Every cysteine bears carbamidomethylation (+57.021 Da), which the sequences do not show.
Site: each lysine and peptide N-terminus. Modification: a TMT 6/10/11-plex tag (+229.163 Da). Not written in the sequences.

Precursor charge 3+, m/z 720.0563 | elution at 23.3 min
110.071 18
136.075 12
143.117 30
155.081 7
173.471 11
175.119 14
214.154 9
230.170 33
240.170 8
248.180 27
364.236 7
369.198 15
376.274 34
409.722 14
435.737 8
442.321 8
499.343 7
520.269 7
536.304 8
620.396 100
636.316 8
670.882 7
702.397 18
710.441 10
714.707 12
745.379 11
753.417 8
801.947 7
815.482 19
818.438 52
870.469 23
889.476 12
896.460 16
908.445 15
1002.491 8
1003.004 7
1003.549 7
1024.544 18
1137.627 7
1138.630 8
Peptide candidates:
1. QVSSALLANHYNIDLDR [good]
Chemical formula: C91[13C]4H153N26[15N]O30
Calculated monoisotopic mass: 2157.1381 Da
Mass error: +4.1 ppm
Intensity explained: 21%
Bond coverage: 5 of 16
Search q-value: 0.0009
Organism: Chaetomium thermophilum
Annotation: tag ion = 230.170, b6 = 815.482, b5 = 702.397, imm. H = 110.071, y7 = 908.445, y1 = 175.119, imm. Y = 136.075, y6 = 745.379

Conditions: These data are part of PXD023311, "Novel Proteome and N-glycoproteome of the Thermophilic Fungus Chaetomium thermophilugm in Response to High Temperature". Species: Thermochaetoides thermophila. Recorded for this sample: strain: CGMCC 3.17990; material: mycelium; medium: CCM medium; time: 3 days growth; temperature: 30, 50 and 55 °C mixed in one TMT set; fraction: 6. The peptides result from digestion with trypsin. Fragmentation by HCD; spectra measured on Q Exactive Plus.